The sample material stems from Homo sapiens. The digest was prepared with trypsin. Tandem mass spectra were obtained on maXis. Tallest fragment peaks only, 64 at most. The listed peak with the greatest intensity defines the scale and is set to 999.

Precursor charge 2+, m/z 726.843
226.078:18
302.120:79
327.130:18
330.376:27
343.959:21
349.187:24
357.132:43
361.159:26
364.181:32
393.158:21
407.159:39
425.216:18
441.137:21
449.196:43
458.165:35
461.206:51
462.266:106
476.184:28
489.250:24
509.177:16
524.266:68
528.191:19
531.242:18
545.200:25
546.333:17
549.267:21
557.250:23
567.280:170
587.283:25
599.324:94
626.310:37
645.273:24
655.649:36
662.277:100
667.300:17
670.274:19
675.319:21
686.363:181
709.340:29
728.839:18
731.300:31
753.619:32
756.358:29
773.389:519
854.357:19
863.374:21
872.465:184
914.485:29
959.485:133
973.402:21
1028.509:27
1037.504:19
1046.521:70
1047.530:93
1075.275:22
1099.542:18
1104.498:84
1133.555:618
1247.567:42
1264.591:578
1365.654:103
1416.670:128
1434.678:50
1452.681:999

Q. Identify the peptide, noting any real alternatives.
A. STMSSSVSSHLSSR
Assignment confidence: 0.99

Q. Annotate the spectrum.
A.
ion	m/z
b3-H2O	302.120
y3	349.187
b4	407.159
internal-SSHL	425.216
y4	462.266
b5-H2O	476.184
y11^2	567.280
y5	599.324
b7-H2O	662.277
y6	686.363
y7-NH3	756.358
y7	773.389
b9	854.357
y8	872.465
y9	959.485
b10-H2O	973.402
y10-H2O	1028.509
y10	1046.521
b11	1104.498
y11	1133.555
y12-NH3	1247.567
y12	1264.591
y13	1365.654
p	1452.681

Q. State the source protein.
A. Fibronectin type III domain-containing protein 1 (FNDC1, Q4ZHG4), residues 761 to 774.